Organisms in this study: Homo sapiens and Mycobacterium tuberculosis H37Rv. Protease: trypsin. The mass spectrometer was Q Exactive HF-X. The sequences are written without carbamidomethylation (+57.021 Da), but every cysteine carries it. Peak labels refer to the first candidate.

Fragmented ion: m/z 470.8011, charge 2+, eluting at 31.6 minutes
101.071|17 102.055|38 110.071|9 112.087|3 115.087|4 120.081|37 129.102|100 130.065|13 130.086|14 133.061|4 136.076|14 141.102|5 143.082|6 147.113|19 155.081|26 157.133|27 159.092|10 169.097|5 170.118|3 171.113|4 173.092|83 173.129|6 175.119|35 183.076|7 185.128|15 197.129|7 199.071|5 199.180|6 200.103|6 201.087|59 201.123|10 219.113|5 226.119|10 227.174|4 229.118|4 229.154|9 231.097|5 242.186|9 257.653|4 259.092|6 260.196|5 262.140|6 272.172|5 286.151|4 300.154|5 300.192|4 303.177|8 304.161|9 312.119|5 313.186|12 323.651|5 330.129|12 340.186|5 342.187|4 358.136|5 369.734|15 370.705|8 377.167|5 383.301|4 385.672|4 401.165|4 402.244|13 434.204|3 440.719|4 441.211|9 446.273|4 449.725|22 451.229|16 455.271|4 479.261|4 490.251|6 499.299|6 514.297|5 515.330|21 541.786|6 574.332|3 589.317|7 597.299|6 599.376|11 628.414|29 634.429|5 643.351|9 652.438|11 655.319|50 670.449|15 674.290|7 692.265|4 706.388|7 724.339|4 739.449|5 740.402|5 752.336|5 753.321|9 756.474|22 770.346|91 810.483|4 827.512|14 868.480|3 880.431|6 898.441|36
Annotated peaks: imm. Q (101.071), imm. R-17 (112.087), a2 (157.133), y1 (175.119), b2 (185.128), y2-17 (286.151), y2 (303.177), b3 (313.186), y3 (402.244), y4 (515.330), y5 (628.414), y6-17 (739.449), y6 (756.474), y7-17 (810.483), y7 (827.512)
Assignment: IAQLLVQR
Certainty: near certain, 99%
Monoisotopic mass: 939.5866 Da | Source protein: Deoxyuridine 5'-triphosphate nucleotidohydrolase (dut, P9WNS5) | Organism: Mycobacterium tuberculosis | Precursor neutral mass: 939.588 Da